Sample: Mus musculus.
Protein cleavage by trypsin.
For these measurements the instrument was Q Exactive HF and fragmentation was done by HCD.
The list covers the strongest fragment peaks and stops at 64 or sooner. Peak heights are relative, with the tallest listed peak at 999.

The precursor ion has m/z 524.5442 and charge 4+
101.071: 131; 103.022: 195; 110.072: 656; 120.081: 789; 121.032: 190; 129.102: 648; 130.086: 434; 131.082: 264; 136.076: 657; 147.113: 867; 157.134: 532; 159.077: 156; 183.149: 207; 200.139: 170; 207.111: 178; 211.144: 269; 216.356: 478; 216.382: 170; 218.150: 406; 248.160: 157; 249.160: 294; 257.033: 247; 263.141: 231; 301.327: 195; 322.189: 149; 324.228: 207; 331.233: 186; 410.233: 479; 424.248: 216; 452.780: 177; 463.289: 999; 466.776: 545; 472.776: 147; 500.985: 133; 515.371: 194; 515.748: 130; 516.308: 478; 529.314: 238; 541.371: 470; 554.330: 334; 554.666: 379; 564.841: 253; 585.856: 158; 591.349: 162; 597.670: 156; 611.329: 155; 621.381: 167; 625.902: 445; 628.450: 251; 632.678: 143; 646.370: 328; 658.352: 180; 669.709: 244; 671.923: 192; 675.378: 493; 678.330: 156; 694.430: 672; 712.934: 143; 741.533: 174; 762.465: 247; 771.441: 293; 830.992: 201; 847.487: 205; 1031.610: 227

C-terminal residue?
It is lysine (K).

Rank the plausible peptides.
{"ASFEHVDRFHQLILRVK": "very strong"}

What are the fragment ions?
147.113 -> y_1; 515.371 -> y_4; 628.450 -> y_5; 741.533 -> y_6; 712.934 -> y_11++; 762.465 -> y_12++; 830.992 -> y_13++; 554.330 -> y_13+++; 646.370 -> y_15+++; 675.378 -> y_16+++; 159.077 -> b_2; 129.102 -> y_1-H2O; 130.086 -> y_1-NH3; 131.082 -> a_2; 101.071 -> Q immonium; 110.072 -> H immonium; 120.081 -> F immonium; 554.666 -> y_13+++ isotope
Likely interfering peptide: ALHQRVNIVPILAK, 3+, precursor 524.66. Ions: 218.150 -> y_2; 322.189 -> b_3; 331.233 -> y_3; 541.371 -> y_5; 1031.610 -> b_9